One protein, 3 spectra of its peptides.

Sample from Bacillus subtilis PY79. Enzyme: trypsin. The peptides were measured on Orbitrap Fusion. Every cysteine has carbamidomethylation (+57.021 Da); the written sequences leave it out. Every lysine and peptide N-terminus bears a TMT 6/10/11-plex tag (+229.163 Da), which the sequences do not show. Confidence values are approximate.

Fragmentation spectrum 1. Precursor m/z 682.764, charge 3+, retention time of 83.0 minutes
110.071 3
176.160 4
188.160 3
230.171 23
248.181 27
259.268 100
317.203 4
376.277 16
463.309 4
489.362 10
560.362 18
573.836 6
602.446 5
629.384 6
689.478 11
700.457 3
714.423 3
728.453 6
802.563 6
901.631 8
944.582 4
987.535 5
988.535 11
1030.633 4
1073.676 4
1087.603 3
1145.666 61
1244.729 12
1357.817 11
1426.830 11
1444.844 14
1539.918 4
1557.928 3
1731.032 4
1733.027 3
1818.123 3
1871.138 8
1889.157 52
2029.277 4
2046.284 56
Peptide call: SLNKEDVLSILK
Certainty: 99%
Marked peaks: 230.17: whole tag, 317.20: b_1, 376.28: y_1, 489.36: y_2, 602.45: y_3, 689.48: y_4, 802.56: y_5, 901.63: y_6, 1030.63: b_5, 1145.67: b_6, 1244.73: b_7, 1357.82: b_8, 1426.83: b_9-H2O, 1444.84: b_9, 1539.92: b_10-H2O, 1557.93: b_10, 2046.28: parent

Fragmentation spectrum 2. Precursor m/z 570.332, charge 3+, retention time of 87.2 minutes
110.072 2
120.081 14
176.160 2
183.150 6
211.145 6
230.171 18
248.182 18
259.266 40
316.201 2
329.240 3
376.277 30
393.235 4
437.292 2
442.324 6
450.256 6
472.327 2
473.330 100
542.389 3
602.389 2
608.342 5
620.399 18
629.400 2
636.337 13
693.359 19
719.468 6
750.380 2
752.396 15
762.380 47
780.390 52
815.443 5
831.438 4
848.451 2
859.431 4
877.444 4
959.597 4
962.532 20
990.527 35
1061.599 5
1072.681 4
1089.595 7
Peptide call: YGWGSPLVFPK
Certainty: 99%
Marked peaks: 120.08: Imm-F, 183.15: int. PL-CO, 211.15: int. PL, 230.17: whole tag, 376.28: y_1, 393.24: b_1, 450.26: b_2, 473.33: y_2, 602.39: y_3-H2O, 608.34: a_3, 620.40: y_3, 636.34: b_3, 693.36: b_4, 719.47: y_4, 752.40: a_5, 762.38: b_5-H2O, 780.39: b_5, 859.43: b_6-H2O, 877.44: b_6, 962.53: a_7, 990.53: b_7, 1061.60: a_8, 1089.60: b_8

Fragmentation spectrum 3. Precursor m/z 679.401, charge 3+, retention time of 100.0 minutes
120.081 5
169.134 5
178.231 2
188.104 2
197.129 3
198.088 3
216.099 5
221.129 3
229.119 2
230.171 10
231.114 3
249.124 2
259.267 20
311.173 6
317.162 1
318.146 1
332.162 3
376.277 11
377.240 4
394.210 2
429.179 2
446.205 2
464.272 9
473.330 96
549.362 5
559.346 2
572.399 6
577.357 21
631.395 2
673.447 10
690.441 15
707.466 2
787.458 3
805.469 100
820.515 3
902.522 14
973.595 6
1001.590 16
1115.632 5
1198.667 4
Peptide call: FSILDPVNTFTVPK
Certainty: 99%
Marked peaks: 120.08: Imm-F, 169.13: int. PV-CO, 188.10: int. NT-CO, 197.13: int. PV, 198.09: int. NT-H2O, 216.10: int. NT, 221.13: int. TF-CO, 229.12: int. LD, 230.17: whole tag, 231.11: int. TF-H2O, 249.12: int. TF, 311.17: int. PVN, 376.28: y_1, 377.24: b_1, 464.27: b_2, 473.33: y_2, 549.36: a_3, 559.35: b_3-H2O, 572.40: y_3, 577.36: b_3, 673.45: y_4, 690.44: b_4, 787.46: b_5-H2O, 805.47: b_5, 820.52: y_5, 902.52: b_6, 973.60: a_7, 1001.59: b_7, 1115.63: b_8, 1198.67: b_9-H2O

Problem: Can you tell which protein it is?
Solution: Probable NADH-dependent butanol dehydrogenase 1 (yugJ, O05239).

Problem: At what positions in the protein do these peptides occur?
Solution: YGWGSPLVFPK (161-171), FSILDPVNTFTVPK (172-185), SLNKEDVLSILK (373-384).

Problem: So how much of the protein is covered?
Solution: The peptides cover 37 of the 387 residues, i.e. 10%.